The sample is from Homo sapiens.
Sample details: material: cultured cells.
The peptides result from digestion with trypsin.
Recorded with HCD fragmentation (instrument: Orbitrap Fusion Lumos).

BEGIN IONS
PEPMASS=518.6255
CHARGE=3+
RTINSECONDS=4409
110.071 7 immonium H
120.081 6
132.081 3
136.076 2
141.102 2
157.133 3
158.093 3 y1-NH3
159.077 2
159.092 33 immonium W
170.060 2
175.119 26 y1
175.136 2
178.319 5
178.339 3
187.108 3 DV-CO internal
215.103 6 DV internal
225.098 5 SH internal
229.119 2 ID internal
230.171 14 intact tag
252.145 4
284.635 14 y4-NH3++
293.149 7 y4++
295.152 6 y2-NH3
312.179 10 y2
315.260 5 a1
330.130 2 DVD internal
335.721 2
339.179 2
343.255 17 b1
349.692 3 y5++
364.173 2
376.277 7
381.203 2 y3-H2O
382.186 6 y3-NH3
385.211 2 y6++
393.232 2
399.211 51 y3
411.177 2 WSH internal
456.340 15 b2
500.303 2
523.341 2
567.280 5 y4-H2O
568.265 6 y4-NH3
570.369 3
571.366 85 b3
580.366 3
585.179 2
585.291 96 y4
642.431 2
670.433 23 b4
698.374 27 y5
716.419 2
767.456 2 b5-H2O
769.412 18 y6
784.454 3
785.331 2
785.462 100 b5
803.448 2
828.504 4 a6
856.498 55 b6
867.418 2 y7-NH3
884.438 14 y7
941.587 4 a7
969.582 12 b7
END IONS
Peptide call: [TMT6plex]-IIDVDALWSHR - high
Modifications: a TMT 6/10/11-plex tag on the N-terminus
Elemental formula: C68[13C]4H113N18[15N]O19
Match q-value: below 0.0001
Residues whose order the peaks leave open: none